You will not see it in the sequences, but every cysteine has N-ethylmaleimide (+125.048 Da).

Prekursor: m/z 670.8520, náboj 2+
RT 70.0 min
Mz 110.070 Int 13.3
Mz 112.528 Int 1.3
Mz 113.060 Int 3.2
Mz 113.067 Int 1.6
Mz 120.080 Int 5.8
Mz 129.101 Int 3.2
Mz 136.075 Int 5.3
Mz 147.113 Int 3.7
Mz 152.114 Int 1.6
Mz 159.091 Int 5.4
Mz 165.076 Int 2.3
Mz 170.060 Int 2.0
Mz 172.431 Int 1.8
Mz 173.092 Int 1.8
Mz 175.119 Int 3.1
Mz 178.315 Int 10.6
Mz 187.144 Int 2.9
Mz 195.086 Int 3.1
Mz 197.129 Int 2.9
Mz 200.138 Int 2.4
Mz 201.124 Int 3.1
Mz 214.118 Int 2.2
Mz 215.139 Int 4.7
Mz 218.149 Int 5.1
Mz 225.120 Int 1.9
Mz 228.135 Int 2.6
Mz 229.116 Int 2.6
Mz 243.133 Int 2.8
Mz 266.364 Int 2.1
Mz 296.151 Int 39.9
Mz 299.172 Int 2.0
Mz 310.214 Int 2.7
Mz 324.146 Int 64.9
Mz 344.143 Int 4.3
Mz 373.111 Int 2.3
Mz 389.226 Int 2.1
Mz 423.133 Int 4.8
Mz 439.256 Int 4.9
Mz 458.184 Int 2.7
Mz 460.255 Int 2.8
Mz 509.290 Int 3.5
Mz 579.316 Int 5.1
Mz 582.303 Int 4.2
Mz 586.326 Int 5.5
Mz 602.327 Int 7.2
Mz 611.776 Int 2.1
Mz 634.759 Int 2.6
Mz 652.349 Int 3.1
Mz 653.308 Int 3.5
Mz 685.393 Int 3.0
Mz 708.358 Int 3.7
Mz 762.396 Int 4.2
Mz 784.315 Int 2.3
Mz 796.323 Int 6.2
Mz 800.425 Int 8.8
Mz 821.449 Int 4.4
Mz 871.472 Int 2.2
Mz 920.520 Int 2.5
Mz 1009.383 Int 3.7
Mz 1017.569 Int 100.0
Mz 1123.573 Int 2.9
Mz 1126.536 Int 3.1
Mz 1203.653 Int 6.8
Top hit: HWPVIEFVDAK (0.99)
Calculated monoisotopic mass: 1339.6925 Da | Precursor error: -2.3 ppm | Intensity explained: 73% | Bond coverage: 8 of 10 | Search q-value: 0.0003 | Observed mass: 1339.689 Da
What each peak is: 1017.57 = y9+; 324.15 = b2+; 296.15 = a2+; 110.07 = immonium H; 602.33 = y10++; 1203.65 = y10+; 120.08 = immonium F; 586.33 = int(PVIEF); 159.09 = immonium W; 579.32 = y5+; 218.15 = y2+; 439.26 = int(PVIE); 215.14 = int(IE-CO); 821.45 = y7+; 762.40 = b6+; 708.36 = y6+; 147.11 = y1+; 509.29 = y9++; 129.10 = y1-H2O+; 201.12 = y2-NH3+; 685.39 = int(PVIEFV); 197.13 = int(PV); 1123.57 = b9+; 243.13 = int(IE); 310.21 = int(PVI); 920.52 = y8+; 200.14 = y2-H2O+

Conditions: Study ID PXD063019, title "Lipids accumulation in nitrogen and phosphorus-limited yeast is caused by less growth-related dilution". The study covers Yarrowia lipolytica and Rhodotorula toruloides. Sample conditions: strain: IFO0880; material: cells; method: label-free data-dependent acquisition, Orbitrap Fusion Lumos. Digestion: trypsin. Fragmentation method: HCD.